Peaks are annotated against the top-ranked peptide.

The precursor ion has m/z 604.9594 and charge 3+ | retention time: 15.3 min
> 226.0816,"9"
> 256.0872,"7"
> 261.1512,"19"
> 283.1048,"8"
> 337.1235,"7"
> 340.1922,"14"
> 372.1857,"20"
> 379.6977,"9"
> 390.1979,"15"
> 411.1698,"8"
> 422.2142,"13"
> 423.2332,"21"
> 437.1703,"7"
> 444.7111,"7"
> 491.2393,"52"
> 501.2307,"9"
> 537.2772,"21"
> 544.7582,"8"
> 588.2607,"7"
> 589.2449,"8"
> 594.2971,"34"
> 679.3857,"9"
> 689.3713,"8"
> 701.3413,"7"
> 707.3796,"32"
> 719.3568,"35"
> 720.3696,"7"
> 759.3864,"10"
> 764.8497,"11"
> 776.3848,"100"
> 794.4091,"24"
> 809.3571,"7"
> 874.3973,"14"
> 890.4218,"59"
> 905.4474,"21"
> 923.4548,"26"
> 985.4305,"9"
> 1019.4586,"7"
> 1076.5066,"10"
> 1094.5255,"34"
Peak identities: y8 (776.3848), y9 (890.4218), y5 (491.2393), y7 (719.3568), b6 (594.2971), b11 (1094.5255), b7 (707.3796), b9 (923.4548), b8 (794.4091), b4 (423.2332), b5 (537.2772), b9-H2O (905.4474), y4-H2O (372.1857), y3 (261.1512), y4 (390.1979), int(IHNG) (422.2142), b11-H2O (1076.5066), a7 (679.3857), y10-H2O(2+) (501.2307), b7-H2O (689.3713), y6-NH3 (589.2449), y10 (1019.4586), y7-H2O (701.3413), y6-H2O (588.2607)
Rank 1: TAIHNGLSENGLDTEGGK
Est. probability: 99%
Could also be: none close
Calculated monoisotopic mass: 1811.8650 Da
Matched intensity: 81%
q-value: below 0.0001
From protein: NAD kinase (Nadk, P58058)
Residues: 254-271
Observed mass: 1811.856 Da
Residues the ladder does not order: T1-H4, L12-D13, G16-K18

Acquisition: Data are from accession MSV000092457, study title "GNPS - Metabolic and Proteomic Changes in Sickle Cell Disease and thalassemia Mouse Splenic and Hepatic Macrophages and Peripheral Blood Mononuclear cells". Derived from Mus musculus. Sample details: material: spleen macrophages; health: beta-thalassemia; genotype: Hbbth3/+ (heterozygous beta1/beta2 globin deletion). The sample was digested using trypsin. Acquisition was done on timsTOF Pro 2.